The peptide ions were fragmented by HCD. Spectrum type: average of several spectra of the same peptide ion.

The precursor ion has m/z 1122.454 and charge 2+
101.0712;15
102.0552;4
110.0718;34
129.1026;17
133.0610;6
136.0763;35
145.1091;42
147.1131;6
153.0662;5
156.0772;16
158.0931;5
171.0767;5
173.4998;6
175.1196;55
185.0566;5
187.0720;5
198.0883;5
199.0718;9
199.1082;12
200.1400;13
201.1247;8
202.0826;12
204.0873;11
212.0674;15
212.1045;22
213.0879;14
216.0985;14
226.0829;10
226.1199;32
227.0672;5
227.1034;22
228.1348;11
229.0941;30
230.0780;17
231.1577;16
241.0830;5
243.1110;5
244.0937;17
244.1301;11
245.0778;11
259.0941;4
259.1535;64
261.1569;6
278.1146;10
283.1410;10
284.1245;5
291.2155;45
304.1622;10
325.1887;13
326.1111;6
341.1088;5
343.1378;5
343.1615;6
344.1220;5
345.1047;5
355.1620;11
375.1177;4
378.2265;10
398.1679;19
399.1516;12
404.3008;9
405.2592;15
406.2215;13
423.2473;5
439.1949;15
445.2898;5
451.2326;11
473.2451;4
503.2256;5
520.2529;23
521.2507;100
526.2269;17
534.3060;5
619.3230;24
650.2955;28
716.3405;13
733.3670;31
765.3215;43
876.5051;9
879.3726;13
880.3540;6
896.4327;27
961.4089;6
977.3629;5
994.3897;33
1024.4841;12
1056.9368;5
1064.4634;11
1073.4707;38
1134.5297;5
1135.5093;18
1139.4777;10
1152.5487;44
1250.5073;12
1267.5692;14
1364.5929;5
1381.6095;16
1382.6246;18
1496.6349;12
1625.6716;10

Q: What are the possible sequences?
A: [iTRAQ4plex]-NFDEDNDQQYNVS[Phospho]FER - confident

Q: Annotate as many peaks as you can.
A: imm. Q at 101.07, imm. E at 102.06, imm. Y at 136.08, whole tag at 145.11, y1-NH3 at 158.09, y1 at 175.12, internal DN-CO at 202.08, internal DQ-CO at 216.10, internal DE-H2O at 227.07, internal DN at 230.08, a1 at 231.16, internal DQ at 244.09, internal DE at 245.08, b1 at 259.15, internal YN at 278.11, y2 at 304.16, internal DND at 345.10, a2 at 378.23, b2 at 406.22, y3 at 451.23, y4-H3PO4 at 520.25, b3 at 521.25, y5-H3PO4 at 619.32, b4 at 650.30, y6-H3PO4 at 733.37, b5 at 765.32, b6 at 879.37, y7-H3PO4 at 896.43, b7-NH3 at 977.36, b7 at 994.39, y8-H3PO4 at 1024.48, parent-H3PO4++ at 1073.47, y9-H3PO4 at 1152.55, b9 at 1250.51, y10-H3PO4 at 1267.57, y11-H3PO4 at 1381.61, y11-H3PO4 13C at 1382.62, y12-H3PO4 at 1496.63, y13-H3PO4 at 1625.67